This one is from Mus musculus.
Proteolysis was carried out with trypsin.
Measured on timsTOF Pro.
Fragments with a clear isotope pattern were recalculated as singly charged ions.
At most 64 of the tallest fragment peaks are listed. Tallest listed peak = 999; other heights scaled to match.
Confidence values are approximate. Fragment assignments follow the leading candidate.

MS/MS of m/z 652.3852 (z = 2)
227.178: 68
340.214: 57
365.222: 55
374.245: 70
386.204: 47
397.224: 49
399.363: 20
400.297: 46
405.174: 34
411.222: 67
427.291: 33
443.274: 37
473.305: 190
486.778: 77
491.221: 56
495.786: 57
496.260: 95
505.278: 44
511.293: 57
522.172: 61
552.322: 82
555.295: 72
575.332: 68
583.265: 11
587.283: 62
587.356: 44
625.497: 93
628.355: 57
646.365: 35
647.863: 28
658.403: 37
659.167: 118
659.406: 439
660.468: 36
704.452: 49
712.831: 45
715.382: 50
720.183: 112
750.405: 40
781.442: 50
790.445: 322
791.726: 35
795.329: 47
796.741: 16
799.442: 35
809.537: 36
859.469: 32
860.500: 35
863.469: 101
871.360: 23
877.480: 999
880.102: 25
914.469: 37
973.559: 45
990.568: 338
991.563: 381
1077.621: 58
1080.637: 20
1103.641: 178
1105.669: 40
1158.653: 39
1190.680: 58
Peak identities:
y3 374.245
b4 427.291
y4 473.305
y9-H2O(2+) 486.778
y9(2+) 495.786
y10(2+) 552.322
y6 659.406
y7 790.445
y8-H2O 859.469
y8 877.480
y9 990.568
y9 iso1 991.563
y10 1103.641
y11 1190.680
Assignment: ISIISMSVVNLK, probability 99%
Chemical formula: C58H106N14O17S
Theoretical neutral mass: 1302.7581 Da
Precursor mass error: -1.7 ppm
Explained intensity: 58%
Backbone bonds with an ion: 8 of 11
Precursor neutral mass: 1302.756 Da